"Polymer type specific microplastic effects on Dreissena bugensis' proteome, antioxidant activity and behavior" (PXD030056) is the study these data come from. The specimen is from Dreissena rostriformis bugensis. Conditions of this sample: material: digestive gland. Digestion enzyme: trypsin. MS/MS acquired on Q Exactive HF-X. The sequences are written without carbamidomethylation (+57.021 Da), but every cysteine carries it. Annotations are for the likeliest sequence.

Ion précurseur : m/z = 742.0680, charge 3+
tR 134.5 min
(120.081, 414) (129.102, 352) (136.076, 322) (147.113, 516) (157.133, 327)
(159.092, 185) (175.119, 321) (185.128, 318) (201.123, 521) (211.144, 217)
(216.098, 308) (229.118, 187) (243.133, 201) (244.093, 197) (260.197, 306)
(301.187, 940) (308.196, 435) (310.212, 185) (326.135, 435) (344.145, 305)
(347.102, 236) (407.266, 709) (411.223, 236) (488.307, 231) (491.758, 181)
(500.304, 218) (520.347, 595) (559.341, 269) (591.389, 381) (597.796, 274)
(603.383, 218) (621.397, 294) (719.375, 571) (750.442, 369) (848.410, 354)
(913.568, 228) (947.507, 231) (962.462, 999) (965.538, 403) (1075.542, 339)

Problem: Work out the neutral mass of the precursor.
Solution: Take the m/z, subtract 1.00728, multiply what remains by 3, and you get 2223.182 Da.

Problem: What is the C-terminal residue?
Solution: K = lysine.

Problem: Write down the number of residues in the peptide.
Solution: It contains 20 residues.

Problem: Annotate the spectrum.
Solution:
147.113: y1 +K
260.197: y2 +I
488.307: y4 +DI
559.341: y5 +A
719.375: y6 +C
848.410: y7 +E
962.462: y8 +N
1075.542: y9 +L
185.128: b2 +LA
591.389: b6
129.102: y1-H2O
157.133: a2
308.196: internal-PPL
310.212: internal-PLV
347.102: internal-CAD
407.266: internal-PPLV
520.347: internal-PPLVI
621.397: internal-PPLVIT

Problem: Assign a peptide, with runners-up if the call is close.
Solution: LAPPLVITESQLNECADIIK, probability 99%

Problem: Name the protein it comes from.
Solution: Ornithine aminotransferase (DPMN_067559, A0A9D3YVH1, Dreissena polymorpha), residues 407 to 426.

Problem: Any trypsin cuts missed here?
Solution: None present.